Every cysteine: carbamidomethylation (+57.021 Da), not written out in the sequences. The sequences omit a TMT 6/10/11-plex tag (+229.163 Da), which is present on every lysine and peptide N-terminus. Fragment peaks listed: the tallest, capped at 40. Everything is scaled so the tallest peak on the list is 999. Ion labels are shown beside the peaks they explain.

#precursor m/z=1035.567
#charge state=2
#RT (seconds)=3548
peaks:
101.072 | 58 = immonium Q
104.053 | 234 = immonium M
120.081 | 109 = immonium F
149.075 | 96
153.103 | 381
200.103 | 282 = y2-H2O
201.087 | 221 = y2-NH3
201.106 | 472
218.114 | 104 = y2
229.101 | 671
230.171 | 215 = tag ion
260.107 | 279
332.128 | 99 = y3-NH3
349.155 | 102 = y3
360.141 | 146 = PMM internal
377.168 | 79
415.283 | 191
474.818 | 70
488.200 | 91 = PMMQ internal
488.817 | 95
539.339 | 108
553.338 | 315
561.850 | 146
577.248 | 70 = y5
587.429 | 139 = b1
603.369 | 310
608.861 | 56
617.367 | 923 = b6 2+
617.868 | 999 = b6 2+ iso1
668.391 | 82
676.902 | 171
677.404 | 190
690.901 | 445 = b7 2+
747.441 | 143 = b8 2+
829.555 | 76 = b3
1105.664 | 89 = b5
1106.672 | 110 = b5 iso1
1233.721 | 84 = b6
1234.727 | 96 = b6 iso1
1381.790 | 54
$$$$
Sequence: KIEFEQFLPMMQA (confidence 0.99)
PTMs: only the fixed ones
Molecular formula: C90[13C]8H154N18[15N]2O24S2
Calculated monoisotopic mass: 2069.1095 Da
Intensity explained: 56%
Bonds covered: 8 of 12
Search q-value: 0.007
Protein match: Myosin light chain 1/3, skeletal muscle isoform (Myl1, P05977)
Organism: Mus musculus

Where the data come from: Organism: Mus musculus. Experimental condition: strain: C57BL/6 background; material: tibialis anterior muscle; health: mixed: healthy and Duchenne muscular dystrophy models; time: 80 weeks of age; multiplexed genotypes: wild type, mdx, mdx52 (3 mice each); fraction: IEF fraction 53. Proteolytic enzyme: trypsin. Instrument: Q Exactive (fragmentation by HCD).